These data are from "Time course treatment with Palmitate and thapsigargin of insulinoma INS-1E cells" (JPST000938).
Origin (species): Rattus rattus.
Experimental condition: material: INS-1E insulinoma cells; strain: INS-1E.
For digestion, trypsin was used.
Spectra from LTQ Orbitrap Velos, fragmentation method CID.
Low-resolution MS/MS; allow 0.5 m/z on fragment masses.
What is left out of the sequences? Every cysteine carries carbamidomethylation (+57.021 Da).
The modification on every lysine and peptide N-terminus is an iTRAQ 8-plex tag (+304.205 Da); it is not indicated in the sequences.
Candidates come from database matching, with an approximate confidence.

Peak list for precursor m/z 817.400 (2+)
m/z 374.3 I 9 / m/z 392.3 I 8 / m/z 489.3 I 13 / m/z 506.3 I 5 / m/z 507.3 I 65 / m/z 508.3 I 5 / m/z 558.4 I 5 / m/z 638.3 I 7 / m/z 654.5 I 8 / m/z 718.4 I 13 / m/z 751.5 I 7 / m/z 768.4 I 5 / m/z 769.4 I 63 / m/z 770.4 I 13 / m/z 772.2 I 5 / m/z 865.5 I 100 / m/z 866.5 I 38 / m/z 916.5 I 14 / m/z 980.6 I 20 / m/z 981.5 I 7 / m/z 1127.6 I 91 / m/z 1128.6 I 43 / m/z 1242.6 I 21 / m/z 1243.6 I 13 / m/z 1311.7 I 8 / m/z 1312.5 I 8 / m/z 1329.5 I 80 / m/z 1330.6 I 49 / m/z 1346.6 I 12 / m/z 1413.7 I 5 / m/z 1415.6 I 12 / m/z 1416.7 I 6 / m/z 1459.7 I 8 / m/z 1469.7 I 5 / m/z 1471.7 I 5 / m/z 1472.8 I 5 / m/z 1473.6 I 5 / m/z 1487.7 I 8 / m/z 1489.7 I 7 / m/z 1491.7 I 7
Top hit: SDFDFCQAAIR
Posterior probability: 99%
Formula: C64[13C]7H108N19[15N]O22S
Theoretical neutral mass: 1632.7873 Da
Intensity explained: 86%
Measured neutral mass: 1632.785 Da
Order taken from the database: Q7-A9
Marked peaks:
y5	558.4
y6	718.4
y7	865.5
y8	980.6
y9	1127.6
y10	1242.6
b1	392.3
b2	507.3
b3	654.5
b4	769.4
b5	916.5
b9	1346.6
b10	1459.7
b2-H2O	489.3
b4-H2O	751.5
b9-NH3	1329.5
b2 isotope	508.3
b4 isotope	770.4
y7 isotope	866.5
y8 isotope	981.5
y9 isotope	1128.6
y10 isotope	1243.6
b9-NH3 isotope	1330.6